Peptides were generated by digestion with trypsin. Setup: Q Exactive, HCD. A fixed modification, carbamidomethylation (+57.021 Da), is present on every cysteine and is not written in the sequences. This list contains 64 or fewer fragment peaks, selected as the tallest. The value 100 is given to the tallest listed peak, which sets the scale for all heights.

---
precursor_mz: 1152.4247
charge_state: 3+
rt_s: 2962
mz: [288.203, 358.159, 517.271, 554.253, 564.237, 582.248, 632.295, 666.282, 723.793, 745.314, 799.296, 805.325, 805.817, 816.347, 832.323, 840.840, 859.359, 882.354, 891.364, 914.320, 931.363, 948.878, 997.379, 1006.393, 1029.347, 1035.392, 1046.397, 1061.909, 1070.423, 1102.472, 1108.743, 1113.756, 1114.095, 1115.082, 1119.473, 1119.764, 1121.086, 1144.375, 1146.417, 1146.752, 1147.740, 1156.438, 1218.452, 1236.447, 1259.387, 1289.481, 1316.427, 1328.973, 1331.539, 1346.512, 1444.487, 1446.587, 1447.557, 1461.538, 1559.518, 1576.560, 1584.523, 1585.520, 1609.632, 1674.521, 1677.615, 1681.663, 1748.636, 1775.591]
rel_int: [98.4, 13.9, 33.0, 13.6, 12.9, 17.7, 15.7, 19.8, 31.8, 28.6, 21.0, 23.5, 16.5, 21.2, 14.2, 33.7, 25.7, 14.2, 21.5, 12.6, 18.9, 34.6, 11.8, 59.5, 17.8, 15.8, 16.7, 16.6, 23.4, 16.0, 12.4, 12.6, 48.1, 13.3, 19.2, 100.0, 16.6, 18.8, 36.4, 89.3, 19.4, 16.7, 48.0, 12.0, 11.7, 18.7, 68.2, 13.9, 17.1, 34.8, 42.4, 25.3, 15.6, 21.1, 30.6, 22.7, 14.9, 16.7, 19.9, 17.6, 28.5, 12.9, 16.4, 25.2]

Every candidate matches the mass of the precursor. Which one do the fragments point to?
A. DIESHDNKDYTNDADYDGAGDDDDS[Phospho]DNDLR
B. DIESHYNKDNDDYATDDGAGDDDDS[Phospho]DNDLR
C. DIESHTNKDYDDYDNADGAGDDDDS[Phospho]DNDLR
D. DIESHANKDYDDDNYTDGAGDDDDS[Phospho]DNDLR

B - DIESHYNKDNDDYATDDGAGDDDDS[Phospho]DNDLR. In terms of matched b and y ions, the counts are 19 for A, 32 for B, 19 for C and 19 for D.

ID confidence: secure, 99%
Ions assigned: 288.203 y2+; 358.159 b3+; 517.271 y4+; 554.253 a5+; 564.237 b5-H2O+; 582.248 b5+; 632.295 y5+; 666.282 b11++; 723.793 b12++; 745.314 b6+; 799.296 y6+; 805.325 b13++; 816.347 y7-H3PO4+; 832.323 b14-NH3++; 840.840 b14++; 859.359 b7+; 882.354 b15-H2O++; 891.364 b15++; 914.320 y7+; 931.363 y8-H3PO4+; 948.878 b16++; 997.379 b17-H2O++; 1006.393 b17++; 1029.347 y8+; 1046.397 y9-H3PO4+; 1061.909 b19-NH3++; 1070.423 b19++; 1102.472 b9+; 1119.764 precursor-H3PO4+++; 1144.375 y9+; 1146.417 precursor-H2O+++; 1146.752 precursor-NH3+++; 1156.438 b21++; 1218.452 y11-H3PO4+; 1259.387 y10+; 1289.481 y12-H3PO4+; 1316.427 y11+; 1328.973 b24++; 1331.539 b11+; 1346.512 y13-H3PO4+; 1444.487 y13+; 1446.587 b12+; 1461.538 y14-H3PO4+; 1559.518 y14+; 1576.560 y15-H3PO4+; 1584.523 b28++; 1609.632 b13+; 1674.521 y15+; 1677.615 y16-H3PO4+; 1748.636 y17-H3PO4+; 1775.591 y16+